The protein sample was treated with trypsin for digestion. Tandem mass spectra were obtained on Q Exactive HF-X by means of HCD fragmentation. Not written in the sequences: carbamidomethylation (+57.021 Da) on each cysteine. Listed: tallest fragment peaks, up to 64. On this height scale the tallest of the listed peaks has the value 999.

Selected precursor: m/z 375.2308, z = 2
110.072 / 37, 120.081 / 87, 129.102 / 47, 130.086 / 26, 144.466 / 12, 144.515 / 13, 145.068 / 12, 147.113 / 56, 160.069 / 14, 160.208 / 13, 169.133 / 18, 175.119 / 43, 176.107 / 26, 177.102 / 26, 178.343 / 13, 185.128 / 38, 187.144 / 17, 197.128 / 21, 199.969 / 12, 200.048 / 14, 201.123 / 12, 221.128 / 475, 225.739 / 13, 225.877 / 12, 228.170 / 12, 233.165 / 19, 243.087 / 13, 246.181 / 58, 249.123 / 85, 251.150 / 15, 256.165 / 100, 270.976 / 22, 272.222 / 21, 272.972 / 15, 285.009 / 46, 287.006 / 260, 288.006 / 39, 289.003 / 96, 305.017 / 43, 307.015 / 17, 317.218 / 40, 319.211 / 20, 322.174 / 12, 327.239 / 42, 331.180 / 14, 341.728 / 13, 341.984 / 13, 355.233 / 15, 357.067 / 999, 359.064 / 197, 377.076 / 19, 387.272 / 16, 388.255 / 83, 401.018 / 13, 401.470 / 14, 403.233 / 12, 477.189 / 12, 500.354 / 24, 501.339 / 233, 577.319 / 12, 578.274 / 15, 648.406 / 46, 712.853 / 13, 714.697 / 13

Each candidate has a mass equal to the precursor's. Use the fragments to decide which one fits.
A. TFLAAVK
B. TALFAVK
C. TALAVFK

Option A: TFLAAVK. Matches (b and y ions) = 7 for A, 4 for B and 2 for C.

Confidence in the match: 0.99
Fragment ions:
y1 147.113
y2 246.181
y3 317.218
y4 388.255
y5 501.339
y6 648.406
b2 249.123
y1-H2O 129.102
y1-NH3 130.086
y2-H2O 228.170
a2 221.128
internal-LAA 256.165
internal-LAAV 355.233
internal-FLAA 403.233
Imm-F 120.081